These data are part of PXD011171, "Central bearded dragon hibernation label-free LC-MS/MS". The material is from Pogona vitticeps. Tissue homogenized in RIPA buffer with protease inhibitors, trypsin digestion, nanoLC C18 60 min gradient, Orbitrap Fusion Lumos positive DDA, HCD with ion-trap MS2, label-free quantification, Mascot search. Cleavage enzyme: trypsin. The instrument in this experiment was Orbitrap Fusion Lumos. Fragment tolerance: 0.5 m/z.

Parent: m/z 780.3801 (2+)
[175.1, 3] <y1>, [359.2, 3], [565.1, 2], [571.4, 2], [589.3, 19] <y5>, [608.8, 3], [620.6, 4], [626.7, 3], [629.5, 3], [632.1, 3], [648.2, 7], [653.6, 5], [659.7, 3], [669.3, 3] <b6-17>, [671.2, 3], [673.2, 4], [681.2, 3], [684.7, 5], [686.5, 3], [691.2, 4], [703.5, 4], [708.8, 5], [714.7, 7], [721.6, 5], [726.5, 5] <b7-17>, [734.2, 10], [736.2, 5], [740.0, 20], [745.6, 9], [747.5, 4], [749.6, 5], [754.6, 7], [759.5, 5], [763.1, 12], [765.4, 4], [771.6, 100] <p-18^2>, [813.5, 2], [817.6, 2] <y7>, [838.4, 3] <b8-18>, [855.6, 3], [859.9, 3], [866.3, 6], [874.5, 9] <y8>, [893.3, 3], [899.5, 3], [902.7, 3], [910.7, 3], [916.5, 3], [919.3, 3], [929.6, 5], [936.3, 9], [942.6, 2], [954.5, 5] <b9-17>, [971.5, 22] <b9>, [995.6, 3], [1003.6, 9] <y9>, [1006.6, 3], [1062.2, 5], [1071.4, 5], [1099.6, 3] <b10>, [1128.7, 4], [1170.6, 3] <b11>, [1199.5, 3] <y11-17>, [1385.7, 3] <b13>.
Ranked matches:
* QSQGREGLDQAQSR (0.99)
Chemical formula: C60H102N24O25
Calculated mass: 1558.7448 Da
Explained intensity: 46%
Cleavages seen: 7 of 13
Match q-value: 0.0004
Protein: Rap guanine nucleotide exchange factor 2 (RAPGEF2, A0A6J0SL10)
Position in protein: 1463-1476
Taxon: Pogona vitticeps
Neutral mass: 1558.746 Da
Order not fixed by the main ion series: Q1-R5, L8-D9, Q12-S13